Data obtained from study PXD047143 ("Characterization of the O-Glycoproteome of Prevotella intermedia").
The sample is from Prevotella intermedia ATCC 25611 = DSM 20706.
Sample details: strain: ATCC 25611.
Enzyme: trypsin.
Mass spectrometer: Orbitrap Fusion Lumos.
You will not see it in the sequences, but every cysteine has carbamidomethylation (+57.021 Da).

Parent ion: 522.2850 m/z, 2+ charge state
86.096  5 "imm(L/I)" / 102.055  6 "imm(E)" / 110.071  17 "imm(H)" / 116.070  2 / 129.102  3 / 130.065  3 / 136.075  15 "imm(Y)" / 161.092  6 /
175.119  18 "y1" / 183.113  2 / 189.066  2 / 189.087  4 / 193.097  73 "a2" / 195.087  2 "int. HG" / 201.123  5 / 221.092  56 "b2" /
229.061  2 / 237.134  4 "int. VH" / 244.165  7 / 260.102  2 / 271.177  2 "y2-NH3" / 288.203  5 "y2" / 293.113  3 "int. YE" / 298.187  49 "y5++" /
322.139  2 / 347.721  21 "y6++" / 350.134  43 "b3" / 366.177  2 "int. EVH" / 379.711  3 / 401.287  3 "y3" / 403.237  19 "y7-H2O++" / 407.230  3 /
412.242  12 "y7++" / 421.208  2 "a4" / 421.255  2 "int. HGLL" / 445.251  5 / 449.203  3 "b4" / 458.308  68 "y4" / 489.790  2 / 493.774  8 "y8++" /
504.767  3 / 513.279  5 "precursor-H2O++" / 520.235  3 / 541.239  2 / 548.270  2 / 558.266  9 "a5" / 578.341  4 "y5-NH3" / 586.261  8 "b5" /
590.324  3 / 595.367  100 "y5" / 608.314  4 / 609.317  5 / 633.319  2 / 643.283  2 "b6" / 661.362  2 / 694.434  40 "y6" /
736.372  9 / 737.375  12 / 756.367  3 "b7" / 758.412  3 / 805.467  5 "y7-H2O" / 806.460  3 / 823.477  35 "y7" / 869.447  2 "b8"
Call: GYEVHGLLR (firm, 99%)
Elemental formula: C47H74N14O13
Calculated monoisotopic mass: 1042.5560 Da
Precursor error: -0.5 ppm
Bond coverage: 8 of 8
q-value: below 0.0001
Protein: GDP-mannose 4,6-dehydratase (gmd, A0A0H5B1J6)
Residues: 27-35
Organism: Prevotella intermedia
Precursor neutral mass: 1042.555 Da